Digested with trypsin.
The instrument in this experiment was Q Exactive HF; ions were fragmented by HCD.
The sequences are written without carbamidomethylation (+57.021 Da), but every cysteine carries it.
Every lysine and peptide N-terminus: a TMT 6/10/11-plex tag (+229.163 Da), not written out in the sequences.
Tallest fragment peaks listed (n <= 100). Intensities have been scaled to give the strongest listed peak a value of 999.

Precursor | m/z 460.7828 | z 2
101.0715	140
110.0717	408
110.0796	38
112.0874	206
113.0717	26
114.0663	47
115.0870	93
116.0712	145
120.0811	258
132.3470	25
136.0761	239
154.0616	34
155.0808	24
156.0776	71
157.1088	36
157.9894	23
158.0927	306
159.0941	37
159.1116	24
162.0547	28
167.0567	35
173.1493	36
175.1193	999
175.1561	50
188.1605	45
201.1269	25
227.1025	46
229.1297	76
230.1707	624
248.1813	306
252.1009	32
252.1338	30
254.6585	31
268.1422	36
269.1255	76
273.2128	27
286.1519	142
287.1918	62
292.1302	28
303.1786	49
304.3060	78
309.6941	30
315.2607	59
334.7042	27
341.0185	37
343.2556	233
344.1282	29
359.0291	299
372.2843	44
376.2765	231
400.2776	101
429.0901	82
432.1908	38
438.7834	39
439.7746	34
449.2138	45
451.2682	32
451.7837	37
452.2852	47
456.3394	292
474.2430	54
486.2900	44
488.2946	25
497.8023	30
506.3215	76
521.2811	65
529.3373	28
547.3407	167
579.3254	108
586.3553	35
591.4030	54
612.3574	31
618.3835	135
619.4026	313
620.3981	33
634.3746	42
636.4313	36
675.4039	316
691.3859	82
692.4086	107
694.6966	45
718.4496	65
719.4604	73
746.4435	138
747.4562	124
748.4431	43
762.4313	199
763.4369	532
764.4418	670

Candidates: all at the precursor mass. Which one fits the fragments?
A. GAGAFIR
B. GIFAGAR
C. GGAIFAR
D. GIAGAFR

(B)
Ion types: b and y; matched: 5 for A, 10 for B, 5 for C and 6 for D.

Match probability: 0.98
Labelled peaks:
112.0874	immonium R-NH3
120.0811	immonium F
157.1088	y1-H2O
158.0927	y1-NH3
159.0941	y1-NH3 iso1
175.1193	y1
229.1297	y2-NH3
230.1707	whole tag
286.1519	y3-NH3
287.1918	b1
303.1786	y3
372.2843	a2
400.2776	b2
521.2811	y5
529.3373	b3-H2O
547.3407	b3
618.3835	b4
634.3746	y6
675.4039	b5
718.4496	a6
746.4435	b6